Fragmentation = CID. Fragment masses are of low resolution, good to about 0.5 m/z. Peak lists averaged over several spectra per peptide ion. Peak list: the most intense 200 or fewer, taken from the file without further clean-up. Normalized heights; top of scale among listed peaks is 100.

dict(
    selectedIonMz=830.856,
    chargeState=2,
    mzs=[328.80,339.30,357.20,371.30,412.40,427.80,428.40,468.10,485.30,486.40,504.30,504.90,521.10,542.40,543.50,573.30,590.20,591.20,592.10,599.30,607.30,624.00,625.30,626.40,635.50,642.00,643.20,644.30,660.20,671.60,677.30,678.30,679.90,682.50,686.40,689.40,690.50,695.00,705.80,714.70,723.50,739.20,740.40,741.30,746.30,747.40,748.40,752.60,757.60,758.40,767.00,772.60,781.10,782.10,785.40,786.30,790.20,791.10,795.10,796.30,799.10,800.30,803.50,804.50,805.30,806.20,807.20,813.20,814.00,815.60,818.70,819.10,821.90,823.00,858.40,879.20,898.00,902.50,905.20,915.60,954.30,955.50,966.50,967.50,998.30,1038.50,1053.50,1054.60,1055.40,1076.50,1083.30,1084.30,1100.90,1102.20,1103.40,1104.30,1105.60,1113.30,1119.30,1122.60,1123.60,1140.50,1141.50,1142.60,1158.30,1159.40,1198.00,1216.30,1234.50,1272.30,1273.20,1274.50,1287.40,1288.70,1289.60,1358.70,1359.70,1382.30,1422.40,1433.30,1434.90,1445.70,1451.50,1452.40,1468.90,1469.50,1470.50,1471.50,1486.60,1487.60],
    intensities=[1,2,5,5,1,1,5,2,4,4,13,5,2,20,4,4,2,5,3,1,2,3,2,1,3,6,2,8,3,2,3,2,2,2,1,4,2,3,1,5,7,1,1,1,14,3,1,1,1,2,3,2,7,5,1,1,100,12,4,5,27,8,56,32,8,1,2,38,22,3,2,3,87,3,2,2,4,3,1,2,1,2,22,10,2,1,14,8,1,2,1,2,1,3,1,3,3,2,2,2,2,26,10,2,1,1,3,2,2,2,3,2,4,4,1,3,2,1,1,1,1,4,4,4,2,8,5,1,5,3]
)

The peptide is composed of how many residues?
Length: 17 residues.

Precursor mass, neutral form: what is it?
The value is 1659.697 Da, the product of (m/z − 1.00728) and 2.

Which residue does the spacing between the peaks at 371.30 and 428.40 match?
gap=57.10; residue=glycine (G); residue mass=57.02

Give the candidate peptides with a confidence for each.
QSSAM[Oxidation]SSYGGM[Oxidation]GGGPVR
ID confidence: secure

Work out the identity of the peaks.
y3: 371.30
y4: 428.40
y5: 485.30
y6: 542.40
y7: 689.40
y8: 746.30
y9: 803.50
y10: 966.50
y11: 1053.50
y12: 1140.50
y13++: 644.30
y14: 1358.70
y15: 1445.70
b5: 521.10
b11: 1119.30
b16: 1486.60
b4-NH3: 357.20
b5-NH3: 504.30
b6-H2O: 590.20
b6-NH3: 591.20
b7-H2O: 677.30
b16-NH3: 1469.50
parent-H2O++: 821.90
y6 isotope: 543.50
y7 isotope: 690.50
y8 isotope: 747.40
y9 isotope: 804.50
y10 isotope: 967.50
y11 isotope: 1054.60
y12 isotope: 1141.50
y14 isotope: 1359.70
b16-NH3 isotope: 1470.50
b16 isotope: 1487.60

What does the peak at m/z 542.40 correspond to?
The ion y6 accounts for m/z 542.40: the last 6 residues (GGGPVR), charge 1+.

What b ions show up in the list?
b5, b11 and b16.

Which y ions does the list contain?
y3, y4, y5, y6, y7, y8, y9, y10, y11, y12, y13, y14 and y15.